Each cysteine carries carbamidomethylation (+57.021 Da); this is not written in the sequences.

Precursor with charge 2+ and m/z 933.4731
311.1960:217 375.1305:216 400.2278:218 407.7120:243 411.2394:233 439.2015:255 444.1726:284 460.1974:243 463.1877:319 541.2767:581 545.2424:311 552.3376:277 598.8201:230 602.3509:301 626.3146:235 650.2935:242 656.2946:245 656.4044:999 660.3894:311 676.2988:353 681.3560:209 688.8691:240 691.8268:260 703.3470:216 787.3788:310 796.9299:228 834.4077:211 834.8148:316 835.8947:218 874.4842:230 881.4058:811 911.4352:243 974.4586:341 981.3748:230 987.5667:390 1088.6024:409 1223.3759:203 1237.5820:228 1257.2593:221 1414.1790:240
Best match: SGNYNLETLMSPLGITR (0.85)
Theoretical neutral mass: 1864.9353 Da
Precursor mass error: -2.0 ppm
Explained intensity: 20%
Cleavages seen: 4 of 16
Taxon: Mus musculus
Measured neutral mass: 1864.932 Da
Order not fixed by the main ion series: S1-E7, M10-S11, P12-R17
Matched peaks: 656.4044 y6, 1088.6024 y10, 987.5667 y9, 974.4586 b9-H2O, 874.4842 y8

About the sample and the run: Organism of origin: Mus musculus. Recorded for this sample: material: sperm from caudal epididymis; time: 8 weeks old; multiplexed genotypes: Tmem232 knockout and wild type. The protease here was trypsin. The instrument used was timsTOF Pro. The peak lists were processed by MaxQuant, which moves fragments of known charge to their 1+ m/z.